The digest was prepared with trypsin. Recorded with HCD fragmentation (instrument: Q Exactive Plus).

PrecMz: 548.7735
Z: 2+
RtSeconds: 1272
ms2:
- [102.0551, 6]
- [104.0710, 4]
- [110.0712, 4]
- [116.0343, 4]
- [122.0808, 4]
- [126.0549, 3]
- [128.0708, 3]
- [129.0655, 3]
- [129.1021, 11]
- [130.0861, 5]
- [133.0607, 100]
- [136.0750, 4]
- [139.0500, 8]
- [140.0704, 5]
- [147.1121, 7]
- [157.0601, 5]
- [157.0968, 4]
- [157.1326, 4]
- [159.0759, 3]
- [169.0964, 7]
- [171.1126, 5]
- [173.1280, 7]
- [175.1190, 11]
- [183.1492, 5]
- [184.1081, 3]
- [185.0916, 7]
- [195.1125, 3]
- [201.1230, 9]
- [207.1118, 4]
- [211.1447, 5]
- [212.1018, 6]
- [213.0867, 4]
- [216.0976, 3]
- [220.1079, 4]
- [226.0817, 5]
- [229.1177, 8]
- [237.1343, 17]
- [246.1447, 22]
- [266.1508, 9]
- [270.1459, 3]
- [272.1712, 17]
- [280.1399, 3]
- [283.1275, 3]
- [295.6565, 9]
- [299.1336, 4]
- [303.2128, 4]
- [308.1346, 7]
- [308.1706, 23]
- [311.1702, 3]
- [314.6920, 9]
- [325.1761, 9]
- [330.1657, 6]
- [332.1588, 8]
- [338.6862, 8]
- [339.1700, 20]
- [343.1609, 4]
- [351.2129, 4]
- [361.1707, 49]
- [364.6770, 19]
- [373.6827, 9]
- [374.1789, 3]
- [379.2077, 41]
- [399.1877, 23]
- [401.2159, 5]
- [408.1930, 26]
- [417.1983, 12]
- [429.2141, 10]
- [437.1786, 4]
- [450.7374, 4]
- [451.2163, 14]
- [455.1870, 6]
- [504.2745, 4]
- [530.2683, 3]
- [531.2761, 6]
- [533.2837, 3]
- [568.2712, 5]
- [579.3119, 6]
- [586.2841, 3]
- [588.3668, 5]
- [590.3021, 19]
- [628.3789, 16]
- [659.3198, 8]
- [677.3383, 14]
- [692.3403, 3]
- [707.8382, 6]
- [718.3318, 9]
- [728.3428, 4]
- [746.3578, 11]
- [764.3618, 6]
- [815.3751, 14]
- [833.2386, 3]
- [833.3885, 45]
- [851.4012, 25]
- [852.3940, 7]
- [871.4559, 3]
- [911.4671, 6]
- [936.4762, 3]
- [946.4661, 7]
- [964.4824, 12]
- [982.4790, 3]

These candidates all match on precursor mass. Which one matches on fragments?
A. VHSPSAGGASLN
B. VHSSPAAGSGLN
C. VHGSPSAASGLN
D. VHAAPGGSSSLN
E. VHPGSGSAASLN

D

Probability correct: 0.99
Ions assigned: 133.0607 is y1; 246.1447 is y2; 718.3318 is y8; 237.1343 is b2; 308.1706 is b3; 379.2077 is b4; 533.2837 is b6; 590.3021 is b7; 295.6565 is b7++; 677.3383 is b8; 339.1700 is b8++; 764.3618 is b9; 851.4012 is b10; 964.4824 is b11; 116.0343 is y1-NH3; 229.1177 is y2-NH3; 659.3198 is b8-H2O; 330.1657 is b8-H2O++; 746.3578 is b9-H2O; 373.6827 is b9-H2O++; 833.3885 is b10-H2O; 417.1983 is b10-H2O++; 946.4661 is b11-H2O; 351.2129 is a4; 169.0964 is internal-AP; 173.1280 is internal-SL-CO; 201.1230 is internal-SL; 212.1018 is internal-PGG; 280.1399 is internal-HAA; 299.1336 is internal-PGGS; 110.0712 is H immonium